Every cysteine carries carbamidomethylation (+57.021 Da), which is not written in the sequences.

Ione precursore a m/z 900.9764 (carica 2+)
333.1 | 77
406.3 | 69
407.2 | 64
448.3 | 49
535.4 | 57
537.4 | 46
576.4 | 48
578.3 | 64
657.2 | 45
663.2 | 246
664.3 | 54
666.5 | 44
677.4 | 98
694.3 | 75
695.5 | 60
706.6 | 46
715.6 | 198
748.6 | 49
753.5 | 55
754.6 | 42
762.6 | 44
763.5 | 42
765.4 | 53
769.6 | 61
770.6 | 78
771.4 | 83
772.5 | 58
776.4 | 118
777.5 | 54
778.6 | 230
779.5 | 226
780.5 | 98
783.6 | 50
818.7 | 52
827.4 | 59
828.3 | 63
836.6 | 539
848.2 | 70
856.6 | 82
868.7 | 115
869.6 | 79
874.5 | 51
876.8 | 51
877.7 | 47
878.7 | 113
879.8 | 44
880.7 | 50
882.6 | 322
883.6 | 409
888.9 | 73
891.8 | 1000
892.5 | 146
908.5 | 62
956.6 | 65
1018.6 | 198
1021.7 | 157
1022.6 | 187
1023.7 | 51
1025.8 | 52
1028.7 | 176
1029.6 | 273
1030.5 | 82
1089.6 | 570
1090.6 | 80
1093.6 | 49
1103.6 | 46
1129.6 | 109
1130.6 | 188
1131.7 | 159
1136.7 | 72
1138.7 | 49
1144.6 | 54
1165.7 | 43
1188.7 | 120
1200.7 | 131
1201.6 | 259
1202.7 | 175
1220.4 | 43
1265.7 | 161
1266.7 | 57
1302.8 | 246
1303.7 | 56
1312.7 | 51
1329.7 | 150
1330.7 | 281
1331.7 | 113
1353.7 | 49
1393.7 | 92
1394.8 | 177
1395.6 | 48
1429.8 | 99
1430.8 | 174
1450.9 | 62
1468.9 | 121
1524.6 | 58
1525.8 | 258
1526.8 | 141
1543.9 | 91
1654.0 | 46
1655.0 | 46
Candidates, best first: {"EKLQNVANQLSQDSVK": "99%"}
Calculated monoisotopic mass: 1799.9377 Da; Intensity explained: 41%; Protein match: NAD-dependent epimerase/dehydratase (NWMN_2375, A0A0H3KAF8); Protein positions: 41-56; Neutral mass: 1799.938 Da; Residues whose order the peaks leave open: N8-Q9, V15-K16
Peaks accounted for:
y3+	333.1
y4+	448.3
y5+	576.4
y6+	663.2
y6+ isotope	664.3
b12++	677.4
b6-H2O+	694.3
b7-H2O+	765.4
y7+	776.4
y7+ isotope	777.5
b14++	778.6
b7+	783.6
y15++	836.6
parent-H2O++	891.8
y9+	1018.6
y10+	1089.6
y10+ isotope	1090.6
b10+	1138.7
y11+	1188.7
y12+	1302.8
y12+ isotope	1303.7
b12+	1353.7
y13+	1430.8
b13-H2O+	1450.9
b13+	1468.9
y14-H2O+	1525.8
y14-H2O+ isotope	1526.8
y14+	1543.9
y15-H2O+	1654.0

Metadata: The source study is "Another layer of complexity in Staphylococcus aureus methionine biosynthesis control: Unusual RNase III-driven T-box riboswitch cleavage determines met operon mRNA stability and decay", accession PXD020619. This sample is of Staphylococcus aureus subsp. aureus str. Newman origin. The sample: strain: Newman; material: cells; medium: chemically defined medium without methionine; treatment: methionine addition after methionine deprivation; dose: 10 mM methionine; time: 240 min after methionine addition; method: Orbitrap Elite, label-free. Proteins were subjected to digestion with trypsin. Tandem mass spectra were obtained by CID. MS2 resolution: low (0.5 m/z tolerance).